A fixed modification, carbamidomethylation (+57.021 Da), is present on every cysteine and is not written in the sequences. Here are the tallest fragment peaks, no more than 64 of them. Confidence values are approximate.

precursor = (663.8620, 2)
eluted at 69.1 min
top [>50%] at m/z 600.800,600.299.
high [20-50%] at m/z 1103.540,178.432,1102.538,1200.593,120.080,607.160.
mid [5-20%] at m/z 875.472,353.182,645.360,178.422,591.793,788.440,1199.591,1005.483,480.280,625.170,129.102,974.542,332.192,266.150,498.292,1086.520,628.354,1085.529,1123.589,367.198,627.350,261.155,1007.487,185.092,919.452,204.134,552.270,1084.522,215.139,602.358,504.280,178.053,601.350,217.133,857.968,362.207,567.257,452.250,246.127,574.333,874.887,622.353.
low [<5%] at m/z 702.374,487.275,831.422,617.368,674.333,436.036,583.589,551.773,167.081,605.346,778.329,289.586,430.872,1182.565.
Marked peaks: y7 = 875.472; b3 = 353.182; y6 = 788.440; y1-H2O = 129.102; y8 = 974.542; b9 = 1123.589; y2 = 204.134; y5 = 602.358; b4 = 452.250
Proposed peptide: [Gln->pyro-Glu]-QIQVSWLREGK
Confidence: 0.90
Chemical formula: C60H95N17O17
Mass error: +0.2 ppm

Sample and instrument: The sample originates from Homo sapiens. Sample details: material: synovial fluid, immunoprecipitated; clinical group: rheumatoid arthritis. The enzyme used for digestion was trypsin. These are HCD spectra acquired on Orbitrap Fusion Lumos.